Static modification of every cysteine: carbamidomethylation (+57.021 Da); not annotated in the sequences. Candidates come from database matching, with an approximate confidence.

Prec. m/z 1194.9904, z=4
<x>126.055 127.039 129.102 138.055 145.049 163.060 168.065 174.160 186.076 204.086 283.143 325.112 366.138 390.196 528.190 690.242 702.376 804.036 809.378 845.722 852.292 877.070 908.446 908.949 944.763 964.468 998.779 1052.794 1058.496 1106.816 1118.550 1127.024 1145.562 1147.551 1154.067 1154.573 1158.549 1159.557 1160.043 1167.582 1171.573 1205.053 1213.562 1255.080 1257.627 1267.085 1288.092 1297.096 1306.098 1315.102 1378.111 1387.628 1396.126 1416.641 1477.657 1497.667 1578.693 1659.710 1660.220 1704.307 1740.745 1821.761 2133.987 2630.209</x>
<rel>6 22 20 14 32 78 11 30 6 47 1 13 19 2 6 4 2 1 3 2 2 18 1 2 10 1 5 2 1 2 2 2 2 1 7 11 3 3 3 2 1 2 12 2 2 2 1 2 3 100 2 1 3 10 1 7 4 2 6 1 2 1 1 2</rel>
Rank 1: YFGN(+2350.79)ETASAEVVGHFDNVVGADK - very likely, 90%
Precursor error: +4.4 ppm
Intensity explained: 57%
Observed mass: 4775.932 Da
What each peak is: 129.102: y1-H2O, 138.055: ox HexNAc fragment, 168.065: ox HexNAc-2H2O, 186.076: ox HexNAc-H2O, 204.086: ox HexNAc, 283.143: a2, 366.138: ox HexHexNAc, 390.196: y4, 528.190: ox Hex2HexNAc, 702.376: y7, 809.378: Y0+++, 877.070: Y1+++, 908.446: y18++, 908.949: y18++ iso1, 944.763: Y2+++, 964.468: y9, 998.779: Y3+++, 1052.794: Y4+++, 1058.496: y21++, 1106.816: Y5+++, 1158.549: y11, 1159.557: y11 iso1, 1213.562: Y0++, 1257.627: y12, 1315.102: Y1++, 1416.641: Y2++, 1497.667: Y3++, 1578.693: Y4++, 1659.710: Y5++, 1660.220: Y5++ iso1, 1821.761: b17-NH3

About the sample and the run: Taxonomy: Candida albicans. The sample: strain: SC5314; material: biofilm-derived extracellular vesicles; medium: RPMI 1640 with HEPES; time: 48 h biofilm growth. Proteolysis: trypsin. These spectra were measured on Q Exactive HF.